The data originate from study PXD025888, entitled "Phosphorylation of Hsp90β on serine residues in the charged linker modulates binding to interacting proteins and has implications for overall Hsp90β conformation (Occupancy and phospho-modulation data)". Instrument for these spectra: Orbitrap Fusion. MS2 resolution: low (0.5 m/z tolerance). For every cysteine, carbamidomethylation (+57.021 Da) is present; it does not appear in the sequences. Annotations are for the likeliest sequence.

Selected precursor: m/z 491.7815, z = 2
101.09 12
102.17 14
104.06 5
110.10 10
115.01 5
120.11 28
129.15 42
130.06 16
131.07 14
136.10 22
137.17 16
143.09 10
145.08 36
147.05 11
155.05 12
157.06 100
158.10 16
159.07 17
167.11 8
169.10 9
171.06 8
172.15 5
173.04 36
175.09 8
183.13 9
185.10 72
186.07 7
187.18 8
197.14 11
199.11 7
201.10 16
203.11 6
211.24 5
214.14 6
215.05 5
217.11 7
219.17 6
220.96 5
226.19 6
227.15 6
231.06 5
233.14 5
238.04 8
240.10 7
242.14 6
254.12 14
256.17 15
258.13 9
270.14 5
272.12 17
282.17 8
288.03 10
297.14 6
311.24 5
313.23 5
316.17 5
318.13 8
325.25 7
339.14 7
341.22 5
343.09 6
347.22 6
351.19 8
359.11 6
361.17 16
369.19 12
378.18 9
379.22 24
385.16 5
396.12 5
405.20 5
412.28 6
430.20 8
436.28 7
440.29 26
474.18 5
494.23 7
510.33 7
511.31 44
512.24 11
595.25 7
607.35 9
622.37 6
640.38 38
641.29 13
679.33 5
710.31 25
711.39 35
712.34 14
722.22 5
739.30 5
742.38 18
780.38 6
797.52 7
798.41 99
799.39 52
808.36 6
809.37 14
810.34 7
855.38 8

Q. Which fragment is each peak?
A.
y2 +AR[Label:13C(6)15N(4)] 256.17
y3 +L 369.19
y4 +A 440.29
y5 +A 511.31
y6 +E 640.38
y7 +A 711.39
y8 +S 798.41
b3 +ALS 272.12
b4 +A 343.09
y2-H2O 238.04
y3-H2O 351.19
y5-NH3 494.23
y6-H2O 622.37
b3-H2O 254.12
b4-H2O 325.25
a2 157.06
y1 or b2 185.10
y5 M+1 512.24
y6 M+1 641.29
y7 M+1 712.34
y8 M+1 799.39

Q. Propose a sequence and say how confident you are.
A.
#1 ALSAEAALAR[Label:13C(6)15N(4)] (99%)

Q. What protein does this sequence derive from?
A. Protein arginine N-methyltransferase 3 (PRMT3, O60678), residues 169 to 178.

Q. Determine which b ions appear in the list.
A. b3 and b4.